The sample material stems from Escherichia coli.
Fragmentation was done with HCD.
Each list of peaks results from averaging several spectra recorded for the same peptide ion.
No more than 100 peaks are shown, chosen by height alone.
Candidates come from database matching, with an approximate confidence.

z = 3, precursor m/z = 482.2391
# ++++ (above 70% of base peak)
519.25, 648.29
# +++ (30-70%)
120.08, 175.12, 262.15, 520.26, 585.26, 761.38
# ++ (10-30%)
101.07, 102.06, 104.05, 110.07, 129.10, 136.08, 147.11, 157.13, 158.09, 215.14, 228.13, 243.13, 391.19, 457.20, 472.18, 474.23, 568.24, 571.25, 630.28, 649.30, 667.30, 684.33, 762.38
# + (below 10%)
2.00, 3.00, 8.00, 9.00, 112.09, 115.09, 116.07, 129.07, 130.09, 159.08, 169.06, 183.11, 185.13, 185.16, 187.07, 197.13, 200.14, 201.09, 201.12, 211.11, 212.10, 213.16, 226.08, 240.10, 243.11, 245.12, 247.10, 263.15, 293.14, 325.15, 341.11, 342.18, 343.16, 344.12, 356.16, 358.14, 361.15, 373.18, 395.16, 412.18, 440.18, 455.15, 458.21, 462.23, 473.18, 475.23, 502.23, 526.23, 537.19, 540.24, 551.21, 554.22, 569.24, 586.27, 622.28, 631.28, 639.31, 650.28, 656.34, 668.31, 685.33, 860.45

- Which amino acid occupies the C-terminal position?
  Residue: arginine (R).

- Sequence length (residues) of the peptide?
  13 residues long.

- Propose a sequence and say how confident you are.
  INDNQVIEGAESR
Estimated probability: 0.99

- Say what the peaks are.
    101.07 Imm-Q
  102.06 Imm-E
  112.09 Imm-R-17
  129.07 int(GA)
  158.09 y1-17
  159.08 int(EG-28)
  169.06 int(EG-18)
  175.12 y1
  185.16 int(VI-28)
  187.07 int(EG)
  200.14 a2
  201.09 int(AE)
  211.11 b2-17
  213.16 int(VI)
  215.14 int(IE-28)
  228.13 b2
  243.11 int(NQ)
  243.13 int(IE)
  245.12 y2-17
  262.15 y2
  263.15 y2 13C
  325.15 b3-18
  342.18 int(NQV)
  343.16 b3
  344.12 int(NDN)
  358.14 int(DNQ)
  373.18 y3-18
  391.19 y3
  440.18 b4-17
  457.20 b4
  458.21 b4 13C
  462.23 y4
  472.18 int(NDNQ)
  473.18 int(NDNQ) 13C
  502.23 y5-17
  519.25 y5
  520.26 y5 13C
  568.24 b5-17
  569.24 b5-17 13C
  585.26 b5
  586.27 b5 13C
  630.28 y6-18
  631.28 y6-18 13C
  648.29 y6
  649.30 y6 13C
  656.34 a6
  667.30 b6-17
  668.31 b6-17 13C
  684.33 b6
  685.33 b6 13C
  761.38 y7
  762.38 y7 13C
  860.45 y8

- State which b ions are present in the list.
  b2, b3, b4, b5 and b6.

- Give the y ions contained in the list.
  y1, y2, y3, y4, y5, y6, y7 and y8.